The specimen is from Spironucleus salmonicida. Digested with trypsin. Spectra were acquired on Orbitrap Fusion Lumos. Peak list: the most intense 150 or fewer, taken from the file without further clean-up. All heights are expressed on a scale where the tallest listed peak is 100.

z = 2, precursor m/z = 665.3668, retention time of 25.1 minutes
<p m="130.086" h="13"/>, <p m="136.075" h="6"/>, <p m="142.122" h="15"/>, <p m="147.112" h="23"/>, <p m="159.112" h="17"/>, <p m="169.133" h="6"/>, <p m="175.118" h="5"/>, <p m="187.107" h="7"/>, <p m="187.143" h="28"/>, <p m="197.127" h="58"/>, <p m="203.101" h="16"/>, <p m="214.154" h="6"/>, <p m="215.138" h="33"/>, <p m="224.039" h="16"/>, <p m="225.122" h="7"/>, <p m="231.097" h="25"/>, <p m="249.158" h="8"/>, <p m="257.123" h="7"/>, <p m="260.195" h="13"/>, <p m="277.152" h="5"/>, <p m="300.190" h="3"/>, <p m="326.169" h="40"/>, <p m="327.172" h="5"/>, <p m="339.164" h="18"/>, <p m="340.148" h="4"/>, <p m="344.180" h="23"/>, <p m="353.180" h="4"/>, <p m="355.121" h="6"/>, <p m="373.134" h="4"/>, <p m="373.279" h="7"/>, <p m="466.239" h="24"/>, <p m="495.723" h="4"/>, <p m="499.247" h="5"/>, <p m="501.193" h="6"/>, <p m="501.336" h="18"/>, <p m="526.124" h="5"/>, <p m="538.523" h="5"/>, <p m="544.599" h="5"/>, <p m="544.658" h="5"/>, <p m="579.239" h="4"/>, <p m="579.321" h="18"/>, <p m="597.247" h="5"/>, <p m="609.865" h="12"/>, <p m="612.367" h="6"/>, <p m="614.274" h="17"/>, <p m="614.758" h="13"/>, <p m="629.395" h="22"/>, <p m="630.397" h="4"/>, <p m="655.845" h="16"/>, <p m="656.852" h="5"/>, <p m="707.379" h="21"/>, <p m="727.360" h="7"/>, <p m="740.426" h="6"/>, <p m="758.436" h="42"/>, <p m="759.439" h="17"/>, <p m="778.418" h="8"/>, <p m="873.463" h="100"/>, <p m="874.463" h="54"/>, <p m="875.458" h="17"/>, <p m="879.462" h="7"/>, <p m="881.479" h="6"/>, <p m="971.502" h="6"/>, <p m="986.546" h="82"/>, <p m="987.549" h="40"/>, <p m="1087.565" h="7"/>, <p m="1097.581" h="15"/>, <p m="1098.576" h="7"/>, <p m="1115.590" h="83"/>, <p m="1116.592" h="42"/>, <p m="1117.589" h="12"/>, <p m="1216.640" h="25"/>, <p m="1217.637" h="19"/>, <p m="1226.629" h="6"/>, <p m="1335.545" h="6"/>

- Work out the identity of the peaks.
  y1-NH3 = 130.086; y1 = 147.112; a2 = 187.143; b2-H2O = 197.127; internal TE-CO = 203.101; b2 = 215.138; internal TE = 231.097; internal QQ = 257.123; y2 = 260.195; b3-H2O = 326.169; b3-H2O isotope = 327.172; b3 = 344.180; internal DEQ-H2O = 355.121; internal DEQ = 373.134; y3 = 373.279; internal EQQL = 499.247; internal DEQQ = 501.193; y4 = 501.336; y5-NH3 = 612.367; y5 = 629.395; y5 isotope = 630.397; y6-H2O = 740.426; y6 = 758.436; y6 isotope = 759.439; y7 = 873.463; y7 isotope = 874.463; y8 = 986.546; y8 isotope = 987.549; y9-H2O = 1097.581; y9-H2O isotope = 1098.576; y9 = 1115.590; y9 isotope = 1116.592; y9 2nd isotope = 1117.589; y10 = 1216.640; y10 isotope = 1217.637

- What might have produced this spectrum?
  - LTELDEQQLIK - very strong